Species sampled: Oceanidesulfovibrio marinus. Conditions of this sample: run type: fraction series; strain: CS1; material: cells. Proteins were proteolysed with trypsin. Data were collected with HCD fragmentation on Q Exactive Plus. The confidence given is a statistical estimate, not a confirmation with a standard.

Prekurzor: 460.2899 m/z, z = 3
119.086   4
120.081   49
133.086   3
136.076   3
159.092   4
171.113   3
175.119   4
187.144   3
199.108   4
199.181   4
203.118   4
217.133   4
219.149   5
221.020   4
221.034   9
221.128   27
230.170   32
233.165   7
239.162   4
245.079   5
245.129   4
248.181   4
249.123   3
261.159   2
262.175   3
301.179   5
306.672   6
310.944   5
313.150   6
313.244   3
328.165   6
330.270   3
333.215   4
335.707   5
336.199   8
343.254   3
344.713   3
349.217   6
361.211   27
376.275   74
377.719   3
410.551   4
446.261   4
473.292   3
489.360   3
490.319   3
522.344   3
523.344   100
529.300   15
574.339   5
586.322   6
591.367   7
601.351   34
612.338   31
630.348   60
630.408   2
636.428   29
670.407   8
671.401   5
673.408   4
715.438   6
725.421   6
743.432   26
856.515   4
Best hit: (+229.16)-MPATILFK(+229.16) (very high, 99%)
Matched intensity: 65%
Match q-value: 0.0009
From protein: DNA-directed RNA polymerase subunit beta (rpoB, A0ABX6NLD5)
Position in protein: 202-209
Protein's organism: Oceanidesulfovibrio marinus
Residues whose order the peaks leave open: P2-A3
Assignments: 523.344 [y2] | 376.275 [y1] | 630.348 [b4] | 120.081 [imm(F)] | 230.170 [whole tag] | 612.338 [b4-H2O] | 636.428 [y3] | 361.211 [b1] | 743.432 [b5] | 529.300 [b3] | 233.165 [int. LF-CO] | 715.438 [a5] | 725.421 [b5-H2O] | 856.515 [b6] | 333.215 [a1] | 262.175 [y2++] | 261.159 [int. LF]